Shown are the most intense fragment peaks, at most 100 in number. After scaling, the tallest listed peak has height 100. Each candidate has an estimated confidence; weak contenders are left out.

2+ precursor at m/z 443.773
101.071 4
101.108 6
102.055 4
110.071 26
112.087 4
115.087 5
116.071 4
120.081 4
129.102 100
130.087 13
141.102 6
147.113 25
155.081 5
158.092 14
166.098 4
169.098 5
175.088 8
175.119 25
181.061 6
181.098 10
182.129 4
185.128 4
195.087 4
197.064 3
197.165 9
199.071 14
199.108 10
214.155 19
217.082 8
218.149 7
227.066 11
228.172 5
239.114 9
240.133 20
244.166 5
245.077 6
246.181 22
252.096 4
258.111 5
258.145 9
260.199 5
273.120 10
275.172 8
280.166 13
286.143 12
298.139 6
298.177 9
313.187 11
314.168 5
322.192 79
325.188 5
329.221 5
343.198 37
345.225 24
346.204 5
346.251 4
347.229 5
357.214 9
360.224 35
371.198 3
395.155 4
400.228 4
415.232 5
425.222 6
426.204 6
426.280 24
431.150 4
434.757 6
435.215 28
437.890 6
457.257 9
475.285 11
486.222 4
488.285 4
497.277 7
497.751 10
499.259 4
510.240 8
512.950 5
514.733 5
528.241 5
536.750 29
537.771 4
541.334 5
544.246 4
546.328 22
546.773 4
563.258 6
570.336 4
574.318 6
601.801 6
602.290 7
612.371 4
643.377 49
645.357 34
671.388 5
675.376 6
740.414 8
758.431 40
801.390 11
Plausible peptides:
- KLAEVAQK	90%
Modifications: none
Molecular formula: C39H71N11O12
Calculated monoisotopic mass: 885.5284 Da
Explained intensity: 20%
Protein: Band 7 protein (Amuc_0578, B2UPD8)
Order taken from the database: K1-L2, E4-V5
Fragment ions: 101.07: Imm-Q | 101.11: a1 | 102.06: Imm-E | 129.10: y1-H2O | 130.09: y1-NH3 | 147.11: y1 | 258.15: y2-NH3 | 275.17: y2 | 298.18: b6-NH3++ | 346.20: y3 | 541.33: b5 | 574.32: y5 | 612.37: b6 | 645.36: y6

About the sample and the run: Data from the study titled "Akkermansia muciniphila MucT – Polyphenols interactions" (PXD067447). Sample origin: Akkermansia muciniphila ATCC BAA-835. Recorded for this sample: strain: MucT (ATCC BAA-835); material: cells; medium: basal medium; treatment: vehicle control; time: 12 h. Cleavage enzyme: trypsin. For these measurements the instrument was Orbitrap Exploris 480 and fragmentation was done by HCD.